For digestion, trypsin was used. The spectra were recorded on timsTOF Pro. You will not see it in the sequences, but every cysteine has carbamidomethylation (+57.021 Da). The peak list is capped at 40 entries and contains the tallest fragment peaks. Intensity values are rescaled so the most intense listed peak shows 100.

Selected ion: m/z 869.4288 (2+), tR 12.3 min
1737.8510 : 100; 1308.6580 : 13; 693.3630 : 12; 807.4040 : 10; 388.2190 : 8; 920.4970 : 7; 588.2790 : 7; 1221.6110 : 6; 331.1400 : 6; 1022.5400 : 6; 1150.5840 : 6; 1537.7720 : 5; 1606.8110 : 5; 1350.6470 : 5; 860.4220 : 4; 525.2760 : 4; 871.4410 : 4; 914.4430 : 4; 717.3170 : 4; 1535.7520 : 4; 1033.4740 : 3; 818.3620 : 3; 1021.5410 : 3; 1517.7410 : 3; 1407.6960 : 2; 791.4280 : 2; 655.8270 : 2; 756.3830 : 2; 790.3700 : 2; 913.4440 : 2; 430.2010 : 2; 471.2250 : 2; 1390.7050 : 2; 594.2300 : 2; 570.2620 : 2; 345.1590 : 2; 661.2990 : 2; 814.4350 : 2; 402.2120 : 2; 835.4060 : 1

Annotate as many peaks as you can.
1737.8510 = parent | 1308.6580 = y13 | 693.3630 = y7 | 807.4040 = y8 | 388.2190 = y4 | 920.4970 = y9 | 588.2790 = b6 | 1221.6110 = y12 | 331.1400 = b3 | 1150.5840 = y11 | 1606.8110 = y16 | 1350.6470 = b13 | 860.4220 = parent-18(2+) | 525.2760 = y5 | 914.4430 = b9-17 | 717.3170 = b7 | 1535.7520 = y15 | 818.3620 = b8 | 1021.5410 = y10 | 1517.7410 = y15-18 | 1407.6960 = y14 | 790.3700 = y8-17 | 913.4440 = b9-18 | 1390.7050 = y14-17 | 570.2620 = b6-18

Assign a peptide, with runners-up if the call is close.
MAQVSAETINPAHPGSK
Probability correct: 99%

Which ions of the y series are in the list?
y4, y5, y7, y8, y9, y10, y11, y12, y13, y14, y15 and y16.